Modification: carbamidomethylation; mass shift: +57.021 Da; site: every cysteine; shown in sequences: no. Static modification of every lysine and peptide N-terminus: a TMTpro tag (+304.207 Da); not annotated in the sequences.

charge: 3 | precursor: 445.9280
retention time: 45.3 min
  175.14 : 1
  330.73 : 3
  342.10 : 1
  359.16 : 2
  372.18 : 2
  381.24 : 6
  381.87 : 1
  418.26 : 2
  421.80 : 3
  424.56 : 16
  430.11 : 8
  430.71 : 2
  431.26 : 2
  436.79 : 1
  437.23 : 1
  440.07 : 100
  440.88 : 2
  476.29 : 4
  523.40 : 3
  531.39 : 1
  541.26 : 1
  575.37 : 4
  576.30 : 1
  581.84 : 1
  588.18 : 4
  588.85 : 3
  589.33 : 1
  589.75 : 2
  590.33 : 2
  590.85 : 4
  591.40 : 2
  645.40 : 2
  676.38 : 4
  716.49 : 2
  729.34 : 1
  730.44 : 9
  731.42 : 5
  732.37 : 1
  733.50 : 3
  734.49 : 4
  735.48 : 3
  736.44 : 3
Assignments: b4++ 381.24 | b5++ 430.71 | precursor-H2O+++ 440.07 | y4 476.29 | b2 523.40 | y5 575.37 | y5 iso1 576.30 | y6 676.38
Possible identities: {"FAHTVITSR": "95%"}
Mods: only the fixed ones; Chemical formula: C54[13C]7H99N15[15N]2O16; Bonds covered: 4 of 8; Order taken from the database: F1-A2, I6-R9

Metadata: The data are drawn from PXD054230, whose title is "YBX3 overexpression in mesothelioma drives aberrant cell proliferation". The biological material was derived from Homo sapiens. Sample conditions: material: cultured cells; mixed conditions: mesothelioma patient-derived cell lines 7T, 8T, 13T and healthy primary control cells. Proteolysis was carried out with trypsin. The peptide ions were fragmented by CID; the mass spectrometer was Orbitrap Fusion Lumos. MS2 resolution: low (0.5 m/z tolerance).